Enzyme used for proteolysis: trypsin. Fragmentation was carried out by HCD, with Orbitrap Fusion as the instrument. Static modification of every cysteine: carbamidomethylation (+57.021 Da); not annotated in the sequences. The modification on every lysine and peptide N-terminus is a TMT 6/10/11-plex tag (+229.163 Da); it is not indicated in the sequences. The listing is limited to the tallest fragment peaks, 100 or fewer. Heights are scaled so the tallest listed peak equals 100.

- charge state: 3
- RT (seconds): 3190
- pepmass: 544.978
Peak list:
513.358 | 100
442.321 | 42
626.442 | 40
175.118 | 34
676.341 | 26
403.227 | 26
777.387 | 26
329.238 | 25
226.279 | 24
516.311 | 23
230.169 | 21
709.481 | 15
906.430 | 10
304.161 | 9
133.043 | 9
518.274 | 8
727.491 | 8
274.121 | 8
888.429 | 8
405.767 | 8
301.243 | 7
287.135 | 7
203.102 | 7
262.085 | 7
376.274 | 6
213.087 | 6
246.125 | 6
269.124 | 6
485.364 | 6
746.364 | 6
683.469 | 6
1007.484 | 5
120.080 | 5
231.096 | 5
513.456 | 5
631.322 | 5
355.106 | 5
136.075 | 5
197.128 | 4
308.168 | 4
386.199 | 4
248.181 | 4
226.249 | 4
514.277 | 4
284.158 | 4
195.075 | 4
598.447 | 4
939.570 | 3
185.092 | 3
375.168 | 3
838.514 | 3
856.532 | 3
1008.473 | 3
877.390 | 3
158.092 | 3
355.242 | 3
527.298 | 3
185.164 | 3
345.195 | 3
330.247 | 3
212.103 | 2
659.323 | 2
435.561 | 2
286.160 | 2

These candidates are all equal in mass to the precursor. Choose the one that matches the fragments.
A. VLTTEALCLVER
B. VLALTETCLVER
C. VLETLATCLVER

Candidate B, VLALTETCLVER. Matched b and y ions by option: 7 for A, 14 for B and 9 for C.

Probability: 0.99
Labelled peaks: 133.04 = imm(C(cam)), 158.09 = y1-NH3, 175.12 = y1, 203.10 = int. TE-CO, 213.09 = int. TE-H2O, 230.17 = intact tag, 231.10 = int. TE, 246.13 = int. CL-CO, 262.09 = int. TC, 274.12 = int. CL, 287.14 = y2-NH3, 301.24 = a1, 304.16 = y2, 329.24 = b1, 375.17 = int. TCL, 386.20 = y3-NH3, 403.23 = y3, 442.32 = b2, 485.36 = a3, 513.36 = b3, 516.31 = y4, 598.45 = a4, 626.44 = b4, 659.32 = y5-NH3, 676.34 = y5, 709.48 = b5-H2O, 727.49 = b5, 777.39 = y6, 838.51 = b6-H2O, 856.53 = b6, 888.43 = y7-H2O, 906.43 = y7, 939.57 = b7-H2O, 1007.48 = y8